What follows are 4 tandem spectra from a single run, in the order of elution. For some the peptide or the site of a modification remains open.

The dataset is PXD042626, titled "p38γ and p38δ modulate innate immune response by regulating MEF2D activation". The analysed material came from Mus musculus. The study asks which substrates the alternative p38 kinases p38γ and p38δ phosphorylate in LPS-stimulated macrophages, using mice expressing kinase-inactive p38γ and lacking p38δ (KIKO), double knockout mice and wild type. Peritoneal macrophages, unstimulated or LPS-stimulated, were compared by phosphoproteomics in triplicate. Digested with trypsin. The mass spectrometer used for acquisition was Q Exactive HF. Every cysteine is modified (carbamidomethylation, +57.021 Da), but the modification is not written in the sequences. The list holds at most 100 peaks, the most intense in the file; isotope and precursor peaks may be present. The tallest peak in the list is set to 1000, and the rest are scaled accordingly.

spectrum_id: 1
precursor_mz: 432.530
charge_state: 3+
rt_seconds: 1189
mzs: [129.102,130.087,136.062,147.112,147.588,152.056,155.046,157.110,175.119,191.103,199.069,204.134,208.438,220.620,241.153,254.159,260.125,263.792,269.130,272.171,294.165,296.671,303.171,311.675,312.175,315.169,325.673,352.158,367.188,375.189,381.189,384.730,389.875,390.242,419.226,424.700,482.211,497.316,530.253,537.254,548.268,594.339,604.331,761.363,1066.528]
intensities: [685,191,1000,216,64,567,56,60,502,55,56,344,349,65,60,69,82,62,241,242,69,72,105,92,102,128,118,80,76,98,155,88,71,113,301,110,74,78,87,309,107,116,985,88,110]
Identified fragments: 147.112 -> y1 +K, 204.134 -> y2 +G, 419.226 -> y4 +SQ, 548.268 -> y5 +E, 294.165 -> b2 +HR, 147.588 -> b2++, 191.103 -> b3++ +S, 129.102 -> y1-H2O, 130.087 -> y1-NH3, 315.169 -> y3-NH3, 530.253 -> y5-H2O, 537.254 -> b5-H3PO4, 269.130 -> b5-H3PO4++, 325.673 -> b6-H3PO4++
Proposed sequence: HRSS(+79.97)SLESQGK - 45%; or HRSSS(+79.97)LESQGK - 45%; or HRS(+79.97)SSLESQGK - 10%
Source protein: FERM domain-containing protein 4A (Frmd4a, Q8BIE6); Protein's organism: Mus musculus

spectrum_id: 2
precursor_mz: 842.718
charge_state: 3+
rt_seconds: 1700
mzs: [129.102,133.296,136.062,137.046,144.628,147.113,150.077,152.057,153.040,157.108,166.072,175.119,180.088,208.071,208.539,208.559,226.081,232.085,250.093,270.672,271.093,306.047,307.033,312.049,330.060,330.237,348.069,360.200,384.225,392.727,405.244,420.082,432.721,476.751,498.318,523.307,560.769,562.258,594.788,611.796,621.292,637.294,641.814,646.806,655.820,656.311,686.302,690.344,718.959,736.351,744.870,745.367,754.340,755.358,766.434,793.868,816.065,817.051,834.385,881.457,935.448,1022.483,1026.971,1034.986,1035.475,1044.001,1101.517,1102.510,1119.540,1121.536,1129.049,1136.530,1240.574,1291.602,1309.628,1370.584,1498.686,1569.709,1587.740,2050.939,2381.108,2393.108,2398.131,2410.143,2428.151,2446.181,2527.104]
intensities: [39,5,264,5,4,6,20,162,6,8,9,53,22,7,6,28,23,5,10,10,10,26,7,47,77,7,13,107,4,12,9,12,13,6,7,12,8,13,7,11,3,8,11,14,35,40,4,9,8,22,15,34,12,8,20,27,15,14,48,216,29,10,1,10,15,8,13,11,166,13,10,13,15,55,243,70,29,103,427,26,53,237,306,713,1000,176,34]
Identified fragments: 175.119 -> y1 +R, 360.200 -> y3 +AN, 562.258 -> y5 +SD, 935.448 -> y9, 1022.483 -> y10 +S, 1119.540 -> y11 +P, 270.672 -> b4++, 766.434 -> b6 +PE, 881.457 -> b7 +D, 476.751 -> b8++ +A, 157.108 -> y1-H2O, 594.788 -> y12-H3PO4++, 523.307 -> b4-NH3, 432.721 -> b7-NH3++, 611.796 -> b12-H2O++, 1309.628 -> b13-H3PO4, 1034.986 -> b21-H3PO4++
Proposed sequence: RVQRPEDASGGSS(+79.97)PSGTSKSDANR - 50%; or RVQRPEDASGGS(+79.97)SPSGTSKSDANR - 30%; or RVQRPEDAS(+79.97)GGSSPSGTSKSDANR - 10%
Source protein: Ena/VASP-like protein (Evl, P70429); Protein's organism: Mus musculus

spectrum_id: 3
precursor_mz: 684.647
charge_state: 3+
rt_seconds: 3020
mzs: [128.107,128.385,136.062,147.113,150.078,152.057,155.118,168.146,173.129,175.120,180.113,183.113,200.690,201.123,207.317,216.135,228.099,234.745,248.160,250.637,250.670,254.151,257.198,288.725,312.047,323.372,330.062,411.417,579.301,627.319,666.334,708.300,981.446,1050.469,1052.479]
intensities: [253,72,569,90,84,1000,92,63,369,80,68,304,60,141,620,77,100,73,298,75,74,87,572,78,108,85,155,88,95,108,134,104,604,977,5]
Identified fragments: 147.113 -> y1 +K, 248.160 -> y2 +T, 579.301 -> y5 +TTE, 666.334 -> y6 +S, 981.446 -> y9 +PSM, 201.123 -> b2 +VT, 1050.469 -> y10-H3PO4, 183.113 -> b2-H2O, 254.151 -> b3-H2O, 173.129 -> a2
Proposed sequence: VTASSAATSKS(+79.97)PSMSTTETK - 75%

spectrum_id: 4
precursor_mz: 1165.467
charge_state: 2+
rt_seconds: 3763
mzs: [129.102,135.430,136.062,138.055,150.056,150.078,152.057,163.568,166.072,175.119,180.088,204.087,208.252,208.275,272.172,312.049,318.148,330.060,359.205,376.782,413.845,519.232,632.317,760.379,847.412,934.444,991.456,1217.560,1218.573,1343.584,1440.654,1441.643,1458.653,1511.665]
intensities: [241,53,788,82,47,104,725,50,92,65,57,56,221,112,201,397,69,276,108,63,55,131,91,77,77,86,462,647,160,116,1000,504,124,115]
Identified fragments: 175.119 -> y1 +R, 272.172 -> y2 +P, 359.205 -> y3 +S, 519.232 -> y4 +C, 632.317 -> y5 +L, 760.379 -> y6 +Q, 847.412 -> y7 +S, 934.444 -> y8 +S, 991.456 -> y9 +G, 1217.560 -> y11 +PE, 1440.654 -> y14-H3PO4, 1218.573 -> y11 13C
Proposed sequence: ASGSGSCNAPGS(+79.97)PEGSSQLCSPR - 90%
Source protein: Bridging integrator 2 (Bin2, D3Z6Q9); Protein's organism: Mus musculus